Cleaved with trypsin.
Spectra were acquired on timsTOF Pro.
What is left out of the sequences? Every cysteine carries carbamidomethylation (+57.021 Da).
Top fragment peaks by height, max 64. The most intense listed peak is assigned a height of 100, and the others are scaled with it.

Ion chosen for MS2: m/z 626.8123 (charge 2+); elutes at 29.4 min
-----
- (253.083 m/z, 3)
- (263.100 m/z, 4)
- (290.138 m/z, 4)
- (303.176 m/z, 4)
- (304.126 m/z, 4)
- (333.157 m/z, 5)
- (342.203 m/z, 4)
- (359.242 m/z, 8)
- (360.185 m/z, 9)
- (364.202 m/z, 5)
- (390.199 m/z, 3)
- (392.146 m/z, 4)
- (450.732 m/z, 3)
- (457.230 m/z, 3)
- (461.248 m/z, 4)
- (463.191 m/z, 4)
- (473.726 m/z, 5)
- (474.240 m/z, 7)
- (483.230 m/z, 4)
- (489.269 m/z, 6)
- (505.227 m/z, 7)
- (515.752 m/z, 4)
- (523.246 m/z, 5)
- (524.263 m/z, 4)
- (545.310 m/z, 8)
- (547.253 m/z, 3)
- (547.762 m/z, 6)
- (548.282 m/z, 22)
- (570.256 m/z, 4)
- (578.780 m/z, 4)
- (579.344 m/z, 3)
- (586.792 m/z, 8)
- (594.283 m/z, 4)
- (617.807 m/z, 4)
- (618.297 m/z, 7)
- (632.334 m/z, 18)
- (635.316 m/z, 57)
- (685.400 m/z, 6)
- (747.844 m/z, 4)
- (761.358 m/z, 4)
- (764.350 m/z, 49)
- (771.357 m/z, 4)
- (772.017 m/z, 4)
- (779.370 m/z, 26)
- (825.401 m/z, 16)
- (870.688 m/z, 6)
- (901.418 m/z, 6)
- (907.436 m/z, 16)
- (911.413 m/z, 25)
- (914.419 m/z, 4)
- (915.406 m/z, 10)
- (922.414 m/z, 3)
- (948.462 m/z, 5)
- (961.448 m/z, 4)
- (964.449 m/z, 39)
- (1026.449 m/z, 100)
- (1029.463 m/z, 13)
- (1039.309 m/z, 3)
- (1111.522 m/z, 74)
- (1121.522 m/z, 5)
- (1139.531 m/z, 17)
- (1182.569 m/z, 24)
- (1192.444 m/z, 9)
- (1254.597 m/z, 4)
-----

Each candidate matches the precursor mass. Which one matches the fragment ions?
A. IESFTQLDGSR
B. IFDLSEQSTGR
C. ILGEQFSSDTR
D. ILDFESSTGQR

Answer: D

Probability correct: 0.99
Labelled peaks:
263.100 internal DF
303.176 y2
342.203 b3
392.146 internal DFE
461.248 y4
489.269 b4
505.227 internal LDFE
548.282 y5
617.807 precursor-H2O^2
618.297 precursor-NH3^2
635.316 y6
764.350 y7
911.413 y8
1026.449 y9
1121.522 y10-H2O
1139.531 y10
Likely interfering peptide: AAFGQM(ox)SDAALR, 2+, precursor 627.30. Ions: y3 359.242, y6 632.334, y7 779.370, y8 907.436, y9 964.449, y10 1111.522